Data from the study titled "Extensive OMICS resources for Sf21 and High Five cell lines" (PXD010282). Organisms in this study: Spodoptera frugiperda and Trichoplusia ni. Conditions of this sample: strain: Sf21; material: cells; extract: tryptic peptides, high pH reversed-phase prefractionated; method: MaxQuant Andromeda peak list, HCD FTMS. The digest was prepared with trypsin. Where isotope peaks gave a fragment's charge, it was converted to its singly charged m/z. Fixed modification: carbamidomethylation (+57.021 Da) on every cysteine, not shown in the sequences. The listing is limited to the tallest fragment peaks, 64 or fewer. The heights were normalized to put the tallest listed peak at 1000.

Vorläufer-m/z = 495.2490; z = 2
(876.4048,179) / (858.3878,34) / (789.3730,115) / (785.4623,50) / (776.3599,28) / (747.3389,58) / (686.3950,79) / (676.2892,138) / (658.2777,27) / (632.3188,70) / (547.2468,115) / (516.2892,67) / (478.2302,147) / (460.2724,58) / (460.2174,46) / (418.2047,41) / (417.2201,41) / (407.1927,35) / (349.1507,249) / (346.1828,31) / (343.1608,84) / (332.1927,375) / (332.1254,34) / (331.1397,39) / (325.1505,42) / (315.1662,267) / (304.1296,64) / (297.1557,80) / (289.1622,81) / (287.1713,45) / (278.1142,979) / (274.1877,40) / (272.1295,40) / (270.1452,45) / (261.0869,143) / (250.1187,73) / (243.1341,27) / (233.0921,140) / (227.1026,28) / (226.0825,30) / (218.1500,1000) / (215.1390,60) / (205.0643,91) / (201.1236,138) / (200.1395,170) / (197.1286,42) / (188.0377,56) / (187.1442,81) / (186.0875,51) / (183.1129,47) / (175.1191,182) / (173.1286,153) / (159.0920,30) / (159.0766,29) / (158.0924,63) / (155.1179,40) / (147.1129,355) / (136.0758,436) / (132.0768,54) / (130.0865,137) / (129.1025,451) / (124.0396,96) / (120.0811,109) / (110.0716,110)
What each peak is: 175.1191 [y1 +R], 289.1622 [y2 +N], 418.2047 [y3 +E], 547.2468 [y4 +E], 676.2892 [y5 +E], 789.3730 [y6 +L], 876.4048 [y7 +S], 201.1236 [b2 +LS], 158.0924 [y1-17], 658.2777 [y5-18], 858.3878 [y7-18], 183.1129 [b2-18], 173.1286 [a2]
Putative peptide: LSLEEENR (prob. 99%)
Modifications: none | Theoretical neutral mass: 988.4825 Da | Matched intensity: 16% | Measured neutral mass: 988.483 Da | Order taken from the database: none